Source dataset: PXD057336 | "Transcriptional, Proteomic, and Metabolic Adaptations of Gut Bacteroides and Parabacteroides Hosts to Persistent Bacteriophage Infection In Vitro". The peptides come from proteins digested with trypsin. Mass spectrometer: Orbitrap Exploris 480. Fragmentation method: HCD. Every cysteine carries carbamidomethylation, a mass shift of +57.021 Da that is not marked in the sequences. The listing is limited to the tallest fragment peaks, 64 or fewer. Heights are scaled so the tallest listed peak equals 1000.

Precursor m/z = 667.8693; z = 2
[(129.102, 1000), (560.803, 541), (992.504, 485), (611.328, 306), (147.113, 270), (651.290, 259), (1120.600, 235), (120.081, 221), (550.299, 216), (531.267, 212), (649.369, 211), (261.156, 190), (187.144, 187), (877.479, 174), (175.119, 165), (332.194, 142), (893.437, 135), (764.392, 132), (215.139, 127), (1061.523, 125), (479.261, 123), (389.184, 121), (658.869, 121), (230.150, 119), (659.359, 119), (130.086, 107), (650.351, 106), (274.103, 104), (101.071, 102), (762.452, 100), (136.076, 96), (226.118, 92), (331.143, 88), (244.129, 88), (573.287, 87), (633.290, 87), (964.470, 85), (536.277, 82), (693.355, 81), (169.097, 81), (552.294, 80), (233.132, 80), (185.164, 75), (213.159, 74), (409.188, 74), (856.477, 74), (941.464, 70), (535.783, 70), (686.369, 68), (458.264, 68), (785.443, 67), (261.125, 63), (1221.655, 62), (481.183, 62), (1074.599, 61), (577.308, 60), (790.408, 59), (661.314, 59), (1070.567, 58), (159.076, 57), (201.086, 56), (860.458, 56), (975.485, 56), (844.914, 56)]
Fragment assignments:
* 120.081 = immonium F
* 129.102 = y(1)-H2O
* 130.086 = y(1)-NH3
* 147.113 = y(1)
* 185.164 = internal-IV-CO
* 187.144 = a(2)
* 213.159 = internal-IV
* 215.139 = b(2)
* 230.150 = internal-TK
* 244.129 = y(2)-NH3
* 261.156 = y(2)
* 332.194 = y(3)
* 458.264 = b(4)
* 479.261 = y(4)
* 550.299 = y(5)
* 552.294 = y(10)-NH3++
* 560.803 = y(10)++
* 573.287 = b(5)
* 611.328 = y(11)++
* 649.369 = y(6)
* 658.869 = precursor-H2O++
* 659.359 = precursor-NH3++
* 686.369 = b(6)
* 762.452 = y(7)
* 785.443 = b(7)
* 856.477 = b(8)
* 860.458 = y(8)-NH3
* 877.479 = y(8)
* 975.485 = y(9)-NH3
* 992.504 = y(9)
* 1120.600 = y(10)
* 1221.655 = y(11)
Match: LTKDDIVAFANK (almost certain, 99%)
Elemental formula: C60H99N15O19; Calculated monoisotopic mass: 1333.7242 Da; Intensity explained: 66%; Bonds covered: 11 of 11; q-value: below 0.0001; Observed mass: 1333.724 Da; Order taken from the database: none